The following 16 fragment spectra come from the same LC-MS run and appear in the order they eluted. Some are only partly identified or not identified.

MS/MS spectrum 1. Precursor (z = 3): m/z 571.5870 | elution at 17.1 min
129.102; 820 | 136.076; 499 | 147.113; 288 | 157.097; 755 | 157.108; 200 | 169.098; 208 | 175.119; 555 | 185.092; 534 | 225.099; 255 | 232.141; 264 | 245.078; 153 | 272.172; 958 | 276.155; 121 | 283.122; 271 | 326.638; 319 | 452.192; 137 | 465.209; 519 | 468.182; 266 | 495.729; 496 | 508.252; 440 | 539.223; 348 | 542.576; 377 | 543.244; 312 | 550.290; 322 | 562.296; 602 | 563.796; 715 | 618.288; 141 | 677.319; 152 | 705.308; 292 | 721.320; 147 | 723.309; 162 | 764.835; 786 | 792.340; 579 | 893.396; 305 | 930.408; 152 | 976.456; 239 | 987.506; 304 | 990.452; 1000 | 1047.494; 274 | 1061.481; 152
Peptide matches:
- SPSGGEHAPSEDSGKDR	firm, 99%
Mods: none
Formula: C67H105N23O30
Calculated mass: 1711.7398 Da
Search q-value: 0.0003
Order taken from the database: G4-H7, S10-E11, S13-D16
Peak labels: a2 at 157.10 | y1-H2O at 157.11 | internal AP at 169.10 | y1 at 175.12 | b2 at 185.09 | internal ED at 245.08 | b7(2+) at 326.64 | y9(2+) at 495.73 | y16(3+) at 542.58 | y5 at 562.30 | y6 at 677.32 | y14(2+) at 721.32 | b8 at 723.31 | y15(2+) at 764.84 | y8 at 893.40 | y9 at 990.45 | y10 at 1061.48

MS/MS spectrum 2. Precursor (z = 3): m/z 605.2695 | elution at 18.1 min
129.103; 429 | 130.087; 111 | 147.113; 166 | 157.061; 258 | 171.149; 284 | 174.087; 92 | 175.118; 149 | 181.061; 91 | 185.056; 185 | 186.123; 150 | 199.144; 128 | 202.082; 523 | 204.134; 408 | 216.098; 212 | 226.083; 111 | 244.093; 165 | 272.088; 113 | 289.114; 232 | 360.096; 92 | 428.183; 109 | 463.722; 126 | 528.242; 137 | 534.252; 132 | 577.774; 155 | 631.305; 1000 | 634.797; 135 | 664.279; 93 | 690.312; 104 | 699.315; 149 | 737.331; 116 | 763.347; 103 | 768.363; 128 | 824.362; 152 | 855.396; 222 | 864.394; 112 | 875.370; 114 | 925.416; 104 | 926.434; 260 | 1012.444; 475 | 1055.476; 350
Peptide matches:
- SNSQENVEASHPSQDGK	firm, 99%
Mods: none
Formula: C71H112N24O32
Calculated mass: 1812.7874 Da
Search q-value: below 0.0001
Order taken from the database: S1-N2, S13-D15
Peak labels: y1-H2O at 129.10 | y1-NH3 at 130.09 | y1 at 147.11 | a2 at 174.09 | b2-NH3 at 185.06 | y2-H2O at 186.12 | b2 at 202.08 | y2 at 204.13 | internal SQ at 216.10 | internal EN-H2O at 226.08 | internal EN at 244.09 | b3-NH3 at 272.09 | b3 at 289.11 | y9(2+) at 463.72 | y10(2+) at 528.24 | y5 at 534.25 | y11(2+) at 577.77 | y6 at 631.31 | y12(2+) at 634.80 | y13-H2O(2+) at 690.31 | y13(2+) at 699.32 | y14(2+) at 763.35 | y7 at 768.36 | y8 at 855.40 | y9 at 926.43 | y10 at 1055.48

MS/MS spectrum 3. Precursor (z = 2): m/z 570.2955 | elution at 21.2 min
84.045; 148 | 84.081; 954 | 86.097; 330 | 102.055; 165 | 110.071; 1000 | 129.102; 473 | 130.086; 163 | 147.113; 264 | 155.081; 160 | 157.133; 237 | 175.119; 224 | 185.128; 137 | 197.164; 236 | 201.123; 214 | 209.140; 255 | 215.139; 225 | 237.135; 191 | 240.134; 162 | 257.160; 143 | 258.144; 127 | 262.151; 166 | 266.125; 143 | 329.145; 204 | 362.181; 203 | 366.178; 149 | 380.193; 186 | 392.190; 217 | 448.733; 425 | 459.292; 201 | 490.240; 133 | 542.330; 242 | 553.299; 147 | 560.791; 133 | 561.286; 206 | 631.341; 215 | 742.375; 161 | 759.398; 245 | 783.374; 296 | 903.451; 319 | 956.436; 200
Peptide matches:
- ELHQLQNEK picked at isotope +1	fair, 80%
Peak labels: imm E-H2O at 84.05 | imm K-NH3 at 84.08 | imm L/I at 86.10 | a1 at 102.06 | imm H at 110.07 | y1-H2O at 129.10 | y1-NH3 at 130.09 | y1 at 147.11 | a2 at 215.14 | y2-H2O at 258.14 | internal HQ at 266.13 | b3-H2O at 362.18 | b3 at 380.19 | y7(2+) at 448.73 | b4-H2O at 490.24 | p-H2O(2+) at 560.79 | p-NH3(2+) at 561.29 | y5 at 631.34 | y6-NH3 at 742.38 | y6 at 759.40

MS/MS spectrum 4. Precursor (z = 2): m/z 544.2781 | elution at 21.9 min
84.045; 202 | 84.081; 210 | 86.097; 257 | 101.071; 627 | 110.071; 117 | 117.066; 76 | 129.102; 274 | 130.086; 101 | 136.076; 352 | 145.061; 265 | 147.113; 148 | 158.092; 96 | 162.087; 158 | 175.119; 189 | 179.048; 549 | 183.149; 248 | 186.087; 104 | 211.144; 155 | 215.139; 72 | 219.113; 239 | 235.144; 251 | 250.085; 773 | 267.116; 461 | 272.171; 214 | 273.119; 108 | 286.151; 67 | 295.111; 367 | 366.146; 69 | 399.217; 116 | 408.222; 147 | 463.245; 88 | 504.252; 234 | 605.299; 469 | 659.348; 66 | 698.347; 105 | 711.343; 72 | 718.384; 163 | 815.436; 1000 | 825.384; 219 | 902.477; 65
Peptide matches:
- SGQPLTGTNGR	firm, 99%
Mods: none
Formula: C43H74N16O17
Calculated mass: 1086.5418 Da
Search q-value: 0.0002
Order taken from the database: S1-G2, G7-G10
Peak labels: imm Q-NH3 at 84.05 | imm L/I at 86.10 | imm Q at 101.07 | a2 at 117.07 | b2 at 145.06 | y1-NH3 at 158.09 | y1 at 175.12 | b3 at 273.12 | y8-H2O(2+) at 399.22 | y8(2+) at 408.22 | y9-H2O(2+) at 463.25 | y5 at 504.25 | y6 at 605.30 | y7 at 718.38 | y8 at 815.44

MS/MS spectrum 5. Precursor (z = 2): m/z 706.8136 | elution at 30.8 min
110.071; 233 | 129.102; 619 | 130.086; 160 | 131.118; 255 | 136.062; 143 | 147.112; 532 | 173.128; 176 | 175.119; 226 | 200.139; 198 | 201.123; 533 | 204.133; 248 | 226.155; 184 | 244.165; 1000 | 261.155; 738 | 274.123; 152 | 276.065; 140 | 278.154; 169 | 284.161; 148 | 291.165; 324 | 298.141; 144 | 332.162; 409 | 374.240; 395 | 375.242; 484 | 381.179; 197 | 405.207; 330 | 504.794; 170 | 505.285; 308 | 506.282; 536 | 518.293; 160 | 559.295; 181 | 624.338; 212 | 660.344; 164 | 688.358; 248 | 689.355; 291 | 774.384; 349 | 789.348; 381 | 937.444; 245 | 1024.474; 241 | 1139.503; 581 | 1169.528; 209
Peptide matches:
- LC(cam)DSYNTAQAGGR	firm, 99%
Mods: carbamidomethylation on C2
Formula: C56H89N19O22S
Calculated mass: 1411.6150 Da
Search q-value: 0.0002
Order taken from the database: L1-C2, A8-G12
Peak labels: y1 at 175.12 | b2 at 274.12 | y6 at 559.30 | y7 at 660.34 | y8 at 774.38 | y9 at 937.44 | y10 at 1024.47 | y11 at 1139.50

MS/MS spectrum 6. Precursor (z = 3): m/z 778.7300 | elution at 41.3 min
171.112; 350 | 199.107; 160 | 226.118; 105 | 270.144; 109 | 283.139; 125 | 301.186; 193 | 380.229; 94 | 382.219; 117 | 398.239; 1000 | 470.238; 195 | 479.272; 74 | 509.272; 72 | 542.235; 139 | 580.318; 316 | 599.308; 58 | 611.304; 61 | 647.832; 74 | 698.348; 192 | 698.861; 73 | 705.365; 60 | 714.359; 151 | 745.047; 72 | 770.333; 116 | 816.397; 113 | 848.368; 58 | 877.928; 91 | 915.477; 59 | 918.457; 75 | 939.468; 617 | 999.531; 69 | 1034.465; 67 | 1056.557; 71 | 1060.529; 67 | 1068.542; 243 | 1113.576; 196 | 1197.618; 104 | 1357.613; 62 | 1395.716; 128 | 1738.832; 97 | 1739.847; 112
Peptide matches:
- TPPQRPPPQGGPGQPQGMQPPGK	good, 90%
Mods: none
Formula: C101H160N32O30S
Calculated mass: 2333.1699 Da
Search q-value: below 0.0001
Order taken from the database: P3-R5, P6-Q9, P12-Q14, P15-Q16, G17-Q19, P21-K23
Peak labels: a2 at 171.11 | b2 at 199.11 | internal PQ at 226.12 | internal PQG at 283.14 | y3 at 301.19 | y4-H2O at 380.23 | internal PQR at 382.22 | y4 at 398.24 | y9(2+) at 470.24 | internal PPQR at 479.27 | y5-NH3 at 509.27 | internal PQGMQ at 542.24 | b5 at 580.32 | y12(2+) at 611.30 | y7 at 714.36 | y22(3+) at 745.05 | y18(2+) at 877.93 | y9 at 939.47 | b9 at 999.53 | b10 at 1056.56 | y21(2+) at 1068.54 | b11 at 1113.58 | b14 at 1395.72

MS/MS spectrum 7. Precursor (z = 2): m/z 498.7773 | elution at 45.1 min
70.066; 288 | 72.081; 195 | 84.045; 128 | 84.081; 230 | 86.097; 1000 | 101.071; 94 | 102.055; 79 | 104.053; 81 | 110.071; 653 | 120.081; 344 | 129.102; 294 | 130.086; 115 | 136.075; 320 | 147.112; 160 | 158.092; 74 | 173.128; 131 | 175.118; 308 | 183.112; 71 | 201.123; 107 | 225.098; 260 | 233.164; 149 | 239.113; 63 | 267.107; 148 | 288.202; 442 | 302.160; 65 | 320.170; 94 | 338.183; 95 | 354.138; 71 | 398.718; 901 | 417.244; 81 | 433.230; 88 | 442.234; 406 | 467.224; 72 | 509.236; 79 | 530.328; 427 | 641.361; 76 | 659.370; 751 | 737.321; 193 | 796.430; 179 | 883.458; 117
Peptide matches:
- LSHELELR	firm, 99%
Mods: none
Formula: C43H73N13O14
Calculated mass: 995.5400 Da
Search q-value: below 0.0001
Order taken from the database: none
Peak labels: imm E-H2O at 84.05 | imm L/I at 86.10 | imm E at 102.06 | imm H at 110.07 | y1-NH3 at 158.09 | a2 at 173.13 | y1 at 175.12 | b2-H2O at 183.11 | b2 at 201.12 | internal SH at 225.10 | internal HE-CO at 239.11 | internal HE at 267.11 | y2 at 288.20 | b3-H2O at 320.17 | b3 at 338.18 | internal SHE at 354.14 | y6(2+) at 398.72 | y3 at 417.24 | y7-H2O(2+) at 433.23 | y7(2+) at 442.23 | b4 at 467.22 | internal HELE at 509.24 | y4 at 530.33 | y5-H2O at 641.36 | y5 at 659.37 | y6 at 796.43 | y7 at 883.46

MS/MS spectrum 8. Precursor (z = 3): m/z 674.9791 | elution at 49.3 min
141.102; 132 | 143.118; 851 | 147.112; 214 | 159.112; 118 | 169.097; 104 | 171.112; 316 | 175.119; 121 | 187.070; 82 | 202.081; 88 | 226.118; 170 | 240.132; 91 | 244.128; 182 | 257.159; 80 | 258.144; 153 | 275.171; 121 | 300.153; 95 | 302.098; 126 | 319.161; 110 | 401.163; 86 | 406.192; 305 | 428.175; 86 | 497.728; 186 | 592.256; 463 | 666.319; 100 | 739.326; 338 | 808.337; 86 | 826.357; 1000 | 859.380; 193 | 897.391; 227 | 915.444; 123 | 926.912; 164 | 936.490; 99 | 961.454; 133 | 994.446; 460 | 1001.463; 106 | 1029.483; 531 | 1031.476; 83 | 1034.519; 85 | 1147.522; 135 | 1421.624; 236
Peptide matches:
- GISTDKPSENPASFGESGDK	firm, 99%
Mods: none
Formula: C84H131N23O35
Calculated mass: 2021.9178 Da
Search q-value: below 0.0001
Order taken from the database: G1-I2, T4-K6, P7-E9, G15-E16, G18-D19
Peak labels: internal PA-CO at 141.10 | a2 at 143.12 | y1 at 147.11 | internal PA at 169.10 | b2 at 171.11 | internal GE at 187.07 | b3-H2O at 240.13 | y2-H2O at 244.13 | b3 at 258.14 | y3 at 319.16 | y4 at 406.19 | internal PSEN at 428.18 | y10(2+) at 497.73 | y6 at 592.26 | y7 at 739.33 | y8 at 826.36 | y9 at 897.39 | b9 at 915.44 | y18(2+) at 926.91 | y10 at 994.45 | b10 at 1029.48 | y14 at 1421.62

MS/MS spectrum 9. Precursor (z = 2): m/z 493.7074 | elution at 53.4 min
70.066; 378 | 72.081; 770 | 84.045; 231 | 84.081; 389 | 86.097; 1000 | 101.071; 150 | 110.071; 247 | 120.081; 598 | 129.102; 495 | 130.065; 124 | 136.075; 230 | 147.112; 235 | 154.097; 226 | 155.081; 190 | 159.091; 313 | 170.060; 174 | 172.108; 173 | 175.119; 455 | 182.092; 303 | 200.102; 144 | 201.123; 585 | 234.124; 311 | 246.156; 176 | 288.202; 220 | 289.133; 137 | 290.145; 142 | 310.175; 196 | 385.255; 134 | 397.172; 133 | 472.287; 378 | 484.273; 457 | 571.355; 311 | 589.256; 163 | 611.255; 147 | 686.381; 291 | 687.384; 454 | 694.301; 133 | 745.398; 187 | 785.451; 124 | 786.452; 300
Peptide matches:
- WFTM(ox)DDR	good, 90%
Mods: oxidation on M4
Formula: C43H59N11O14S
Calculated mass: 985.3964 Da
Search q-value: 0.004
Order taken from the database: W1-D5
Peak labels: imm F at 120.08 | imm W at 159.09 | y1 at 175.12 | y2 at 290.15 | y5-CH4SO at 589.26

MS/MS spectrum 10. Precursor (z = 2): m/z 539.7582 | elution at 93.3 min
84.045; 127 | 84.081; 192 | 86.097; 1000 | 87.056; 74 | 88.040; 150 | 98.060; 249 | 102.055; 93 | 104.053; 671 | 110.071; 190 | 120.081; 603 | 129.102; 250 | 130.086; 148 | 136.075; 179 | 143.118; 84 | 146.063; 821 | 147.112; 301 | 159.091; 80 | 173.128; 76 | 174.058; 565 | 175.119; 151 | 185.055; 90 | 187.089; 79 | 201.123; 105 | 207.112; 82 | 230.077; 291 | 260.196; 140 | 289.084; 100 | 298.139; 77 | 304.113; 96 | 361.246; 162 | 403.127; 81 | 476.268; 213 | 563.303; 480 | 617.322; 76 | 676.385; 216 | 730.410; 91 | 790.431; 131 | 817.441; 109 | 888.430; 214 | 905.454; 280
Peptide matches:
- (ac)-MDNLSDTLK	firm, 99%
Mods: acetylation on the N-terminus
Formula: C44H75N11O18S
Calculated mass: 1077.5012 Da
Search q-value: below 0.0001
Order taken from the database: none
Peak labels: imm K-NH3 at 84.08 | imm L/I at 86.10 | imm N at 87.06 | imm D at 88.04 | imm M at 104.05 | y1-H2O at 129.10 | y1-NH3 at 130.09 | a1 at 146.06 | y1 at 147.11 | internal LS-CO at 173.13 | b1 at 174.06 | internal LS at 201.12 | internal DN at 230.08 | y2 at 260.20 | b2 at 289.08 | internal SDT at 304.11 | y3 at 361.25 | b3 at 403.13 | y4 at 476.27 | y5 at 563.30 | y6 at 676.39 | y7 at 790.43 | y8-NH3 at 888.43 | y8 at 905.45

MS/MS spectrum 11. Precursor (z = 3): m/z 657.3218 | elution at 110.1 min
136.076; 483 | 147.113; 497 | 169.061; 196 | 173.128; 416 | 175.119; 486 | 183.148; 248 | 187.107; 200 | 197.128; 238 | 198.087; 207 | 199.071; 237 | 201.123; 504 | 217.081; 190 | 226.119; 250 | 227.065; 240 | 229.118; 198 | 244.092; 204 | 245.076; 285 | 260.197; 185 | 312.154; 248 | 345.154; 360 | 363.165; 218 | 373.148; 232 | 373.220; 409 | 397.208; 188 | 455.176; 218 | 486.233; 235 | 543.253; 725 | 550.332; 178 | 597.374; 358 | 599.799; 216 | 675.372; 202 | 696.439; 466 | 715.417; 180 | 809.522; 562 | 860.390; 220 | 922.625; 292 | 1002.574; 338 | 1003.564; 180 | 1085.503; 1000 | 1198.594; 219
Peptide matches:
- EDIDVSILPQLEHC(cam)SSK	good, 90%
Mods: carbamidomethylation on C14
Formula: C83H136N22O31S
Calculated mass: 1968.9463 Da
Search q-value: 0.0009
Order taken from the database: E1-D2, I3-I7, P9-Q10, L11-S16
Peak labels: y1 at 147.11 | a2 at 217.08 | b2-H2O at 227.07 | b2 at 245.08 | b4-H2O at 455.18 | y9(2+) at 543.25 | y10(2+) at 599.80 | y7 at 860.39 | y9 at 1085.50 | y10 at 1198.59
Likely interfering peptide: EGGFLLVHTVLK, charge 2, m/z 656.89; its peaks: b3 at 244.09 | y2 at 260.20 | y5 at 597.37 | y6 at 696.44 | y7 at 809.52

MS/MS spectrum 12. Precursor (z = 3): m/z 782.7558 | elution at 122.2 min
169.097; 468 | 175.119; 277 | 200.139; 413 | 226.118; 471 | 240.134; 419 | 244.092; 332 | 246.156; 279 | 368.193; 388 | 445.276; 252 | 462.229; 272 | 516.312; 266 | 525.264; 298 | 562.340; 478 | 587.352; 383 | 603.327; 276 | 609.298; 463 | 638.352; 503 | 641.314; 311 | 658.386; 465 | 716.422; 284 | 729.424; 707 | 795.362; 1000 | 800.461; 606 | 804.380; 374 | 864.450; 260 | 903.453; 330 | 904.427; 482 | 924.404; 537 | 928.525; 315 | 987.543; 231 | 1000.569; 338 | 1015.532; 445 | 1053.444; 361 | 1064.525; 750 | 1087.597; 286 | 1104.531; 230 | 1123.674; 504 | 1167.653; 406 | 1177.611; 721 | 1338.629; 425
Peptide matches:
- VNTNYRPGLPFSGQVLLVDEK	good, 90%
Mods: none
Formula: C106H168N28O32
Calculated mass: 2345.2379 Da
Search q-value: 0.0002
Order taken from the database: V1-L9, P10-F11, G13-V15, L17-K21
Peak labels: y5 at 603.33 | y6 at 716.42 | a9 at 987.54 | y9 at 1000.57 | b9 at 1015.53 | y10 at 1087.60

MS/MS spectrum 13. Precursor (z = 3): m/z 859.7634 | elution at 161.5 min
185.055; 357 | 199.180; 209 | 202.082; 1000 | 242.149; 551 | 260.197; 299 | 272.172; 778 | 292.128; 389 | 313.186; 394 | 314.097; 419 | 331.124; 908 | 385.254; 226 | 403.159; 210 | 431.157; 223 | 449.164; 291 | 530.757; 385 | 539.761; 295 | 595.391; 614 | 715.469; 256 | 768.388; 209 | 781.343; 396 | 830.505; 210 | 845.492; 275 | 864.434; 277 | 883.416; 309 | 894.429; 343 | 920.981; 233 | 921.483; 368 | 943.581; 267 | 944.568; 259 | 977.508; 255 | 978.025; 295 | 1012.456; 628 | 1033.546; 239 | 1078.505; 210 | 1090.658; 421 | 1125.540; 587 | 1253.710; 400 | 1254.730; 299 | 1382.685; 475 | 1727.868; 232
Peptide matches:
- HNVDDSLLTTVGSLLEDETYTVR	good, 90%
Mods: none
Formula: C110H177N29O42
Calculated mass: 2576.2606 Da
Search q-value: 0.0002
Order taken from the database: H1-L7, T9-V11, G12-L14, E18-R23
Peak labels: b10-H2O(2+) at 539.76 | y6 at 768.39 | b7 at 781.34 | y7 at 883.42 | b8 at 894.43 | y8 at 1012.46 | b10-H2O at 1078.51 | y9 at 1125.54 | y12 at 1382.69

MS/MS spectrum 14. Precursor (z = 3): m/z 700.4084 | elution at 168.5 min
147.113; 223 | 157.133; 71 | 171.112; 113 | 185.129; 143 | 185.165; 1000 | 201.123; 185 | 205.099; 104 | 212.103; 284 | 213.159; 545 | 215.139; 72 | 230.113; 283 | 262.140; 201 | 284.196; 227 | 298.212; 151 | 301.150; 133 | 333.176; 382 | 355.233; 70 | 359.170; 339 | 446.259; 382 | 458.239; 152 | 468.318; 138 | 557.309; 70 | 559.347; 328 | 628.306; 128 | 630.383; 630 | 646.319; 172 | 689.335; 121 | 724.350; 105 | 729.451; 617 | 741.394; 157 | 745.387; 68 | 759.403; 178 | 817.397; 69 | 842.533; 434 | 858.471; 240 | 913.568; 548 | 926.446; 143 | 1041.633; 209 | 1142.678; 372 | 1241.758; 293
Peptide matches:
- LVTSPNFVVTQALVALLADK	firm, 99%
Mods: none
Formula: C97H163N23O28
Calculated mass: 2098.2038 Da
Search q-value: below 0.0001
Order taken from the database: L1-V2, T3-F7
Peak labels: y1 at 147.11 | internal AL-CO at 157.13 | internal VA at 171.11 | internal AL at 185.13 | a2 at 185.17 | internal VT at 201.12 | internal PN at 212.10 | b2 at 213.16 | internal TQ at 230.11 | y2 at 262.14 | internal ALV at 284.20 | internal ALL at 298.21 | internal TQA at 301.15 | y3 at 333.18 | internal ALVA at 355.23 | internal PNF at 359.17 | y4 at 446.26 | internal PNFV at 458.24 | internal PNFVV at 557.31 | y5 at 559.35 | y6 at 630.38 | y7 at 729.45 | b7-H2O at 741.39 | b7 at 759.40 | y8 at 842.53 | b8 at 858.47 | y9 at 913.57 | y10 at 1041.63 | y11 at 1142.68

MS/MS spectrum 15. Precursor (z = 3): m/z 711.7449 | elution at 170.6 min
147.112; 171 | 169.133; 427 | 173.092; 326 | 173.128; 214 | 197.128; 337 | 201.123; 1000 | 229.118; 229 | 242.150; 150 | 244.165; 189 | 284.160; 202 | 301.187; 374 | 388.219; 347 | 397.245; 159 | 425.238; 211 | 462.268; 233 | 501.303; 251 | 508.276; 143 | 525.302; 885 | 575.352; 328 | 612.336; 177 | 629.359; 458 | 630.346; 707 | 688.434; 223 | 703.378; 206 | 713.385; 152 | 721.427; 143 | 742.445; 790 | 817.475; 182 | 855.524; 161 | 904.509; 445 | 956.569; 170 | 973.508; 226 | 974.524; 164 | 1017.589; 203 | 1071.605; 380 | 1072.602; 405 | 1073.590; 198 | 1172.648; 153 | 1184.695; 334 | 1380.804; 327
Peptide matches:
- DIPVSLQPVLDTLLQLSGPK	firm, 99%
Mods: none
Formula: C97H165N23O30
Calculated mass: 2132.2093 Da
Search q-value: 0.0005
Order taken from the database: D1-I2, P3-V4, S5-Q7, P8-V9
Peak labels: y1 at 147.11 | internal PV-CO at 169.13 | internal PV at 197.13 | a2 at 201.12 | b2 at 229.12 | y5-H2O(2+) at 242.15 | y2 at 244.17 | y3-NH3 at 284.16 | y3 at 301.19 | y4 at 388.22 | a4 at 397.25 | b4 at 425.24 | y5 at 501.30 | internal PVSLQ at 525.30 | y6-NH3 at 612.34 | y6 at 629.36 | y7 at 742.45 | y8 at 855.52 | y9 at 956.57 | y10 at 1071.61 | y10 M+1 at 1072.60 | y11 at 1184.70 | y13 at 1380.80

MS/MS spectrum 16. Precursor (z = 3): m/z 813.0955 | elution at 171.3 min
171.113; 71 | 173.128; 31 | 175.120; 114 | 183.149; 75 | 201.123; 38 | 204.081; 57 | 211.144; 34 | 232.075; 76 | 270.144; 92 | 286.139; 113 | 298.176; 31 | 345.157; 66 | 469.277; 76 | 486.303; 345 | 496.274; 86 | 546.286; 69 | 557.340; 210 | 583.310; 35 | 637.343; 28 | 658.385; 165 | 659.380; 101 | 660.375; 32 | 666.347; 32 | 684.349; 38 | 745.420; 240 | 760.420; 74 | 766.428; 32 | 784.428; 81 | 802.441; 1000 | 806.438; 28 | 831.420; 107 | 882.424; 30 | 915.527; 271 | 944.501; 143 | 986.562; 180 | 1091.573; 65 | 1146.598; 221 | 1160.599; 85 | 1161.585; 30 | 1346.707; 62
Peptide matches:
- VADPISTFLFSIC(cam)ALGSTAPTLR	firm, 99%
Mods: carbamidomethylation on C13
Formula: C110H177N27O33S
Calculated mass: 2436.2723 Da
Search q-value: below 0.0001
Order taken from the database: V1-A2, P4-I5, S11-I12, P20-L22
Peak labels: b2 at 171.11 | internal IS-CO at 173.13 | y1 at 175.12 | internal PI-CO at 183.15 | internal IS at 201.12 | internal C(cam)A-CO at 204.08 | internal PI at 211.14 | internal C(cam)A at 232.08 | internal TAP at 270.14 | b3 at 286.14 | internal PIS at 298.18 | internal IC(cam)A at 345.16 | y4-NH3 at 469.28 | y4 at 486.30 | b5 at 496.27 | y5 at 557.34 | b6 at 583.31 | y6 at 658.39 | internal PISTFL at 659.38 | b7-H2O at 666.35 | b7 at 684.35 | y7 at 745.42 | y8-H2O at 784.43 | y8 at 802.44 | b8 at 831.42 | y9 at 915.53 | b9 at 944.50 | y10 at 986.56 | b10 at 1091.57 | y11 at 1146.60 | b11-H2O at 1160.60 | y13 at 1346.71

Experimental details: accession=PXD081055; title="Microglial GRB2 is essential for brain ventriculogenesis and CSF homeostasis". The sample material stems from Mus musculus. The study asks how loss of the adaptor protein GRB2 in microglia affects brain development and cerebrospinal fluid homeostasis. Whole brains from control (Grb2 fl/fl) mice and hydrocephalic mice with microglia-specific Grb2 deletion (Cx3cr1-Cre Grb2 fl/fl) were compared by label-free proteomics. Whole brain lysed in RIPA, reduced, alkylated, chloroform/methanol precipitated, LysC/trypsin digested, C18 desalted; nanoLC (nanoACQUITY C18, 180 min gradient) on Q Exactive Plus, data-dependent top-20 HCD, label-free quantification. Conditions of this sample: material: whole brain; genotype: microglia-specific Grb2 knockout (Cx3cr1-Cre Grb2 fl/fl); health: hydrocephalus. Proteins were cut into peptides with trypsin. Run on Q Exactive Plus, fragmented with HCD.